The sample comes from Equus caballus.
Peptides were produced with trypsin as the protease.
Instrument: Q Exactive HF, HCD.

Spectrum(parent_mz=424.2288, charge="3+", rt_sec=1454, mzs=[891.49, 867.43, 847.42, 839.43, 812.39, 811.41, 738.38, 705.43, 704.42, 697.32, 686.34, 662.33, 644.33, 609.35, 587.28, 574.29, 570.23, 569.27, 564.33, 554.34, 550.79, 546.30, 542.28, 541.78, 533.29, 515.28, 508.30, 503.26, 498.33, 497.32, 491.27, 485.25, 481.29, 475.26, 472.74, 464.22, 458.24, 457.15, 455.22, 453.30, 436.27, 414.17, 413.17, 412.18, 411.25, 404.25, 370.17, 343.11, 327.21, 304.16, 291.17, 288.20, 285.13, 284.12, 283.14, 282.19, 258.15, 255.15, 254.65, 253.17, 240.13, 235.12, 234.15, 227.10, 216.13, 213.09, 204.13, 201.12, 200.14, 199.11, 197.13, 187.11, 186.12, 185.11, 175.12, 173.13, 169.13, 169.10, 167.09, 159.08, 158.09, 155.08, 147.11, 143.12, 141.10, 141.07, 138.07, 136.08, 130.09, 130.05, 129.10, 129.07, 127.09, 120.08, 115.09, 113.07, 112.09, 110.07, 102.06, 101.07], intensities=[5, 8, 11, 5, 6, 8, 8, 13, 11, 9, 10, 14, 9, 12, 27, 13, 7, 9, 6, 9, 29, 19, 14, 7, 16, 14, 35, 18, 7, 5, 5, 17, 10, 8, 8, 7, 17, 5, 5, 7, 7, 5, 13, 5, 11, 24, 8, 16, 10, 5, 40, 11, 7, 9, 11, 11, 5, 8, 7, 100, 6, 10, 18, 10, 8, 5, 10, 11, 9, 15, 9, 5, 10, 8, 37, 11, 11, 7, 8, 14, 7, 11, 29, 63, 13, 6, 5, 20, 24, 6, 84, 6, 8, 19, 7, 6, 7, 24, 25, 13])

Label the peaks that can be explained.
| m/z | ion |
|---|---|
| 147.11 | y(1) |
| 234.15 | y(2) |
| 291.17 | y(3) |
| 404.25 | y(4) |
| 533.29 | y(5) |
| 662.33 | y(6) |
| 847.42 | y(8) |
| 283.14 | y(8)+++ |
| 472.74 | y(9)++ |
| 550.79 | y(10)++ |
| 327.21 | b(2) |
| 481.29 | b(4) |
| 609.35 | b(5) |
| 738.38 | b(6) |
| 867.43 | b(7) |
| 129.10 | y(1)-H2O |
| 130.09 | y(1)-NH3 |
| 216.13 | y(2)-H2O |
| 515.28 | y(5)-H2O |
| 258.15 | y(5)-H2O++ |
| 644.33 | y(6)-H2O |
| 464.22 | y(9)-NH3++ |
| 541.78 | y(10)-H2O++ |
| 542.28 | y(10)-NH3++ |
| 143.12 | a(1) |
| 453.30 | a(4) |
| 839.43 | a(7) |
| 412.18 | internal-PGQE |
| 101.07 | immonium Q |
| 102.06 | immonium E |
| 112.09 | immonium R-NH3 |

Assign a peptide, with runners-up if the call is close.
1) (+57.02)-IRPGQEELGSK 0.85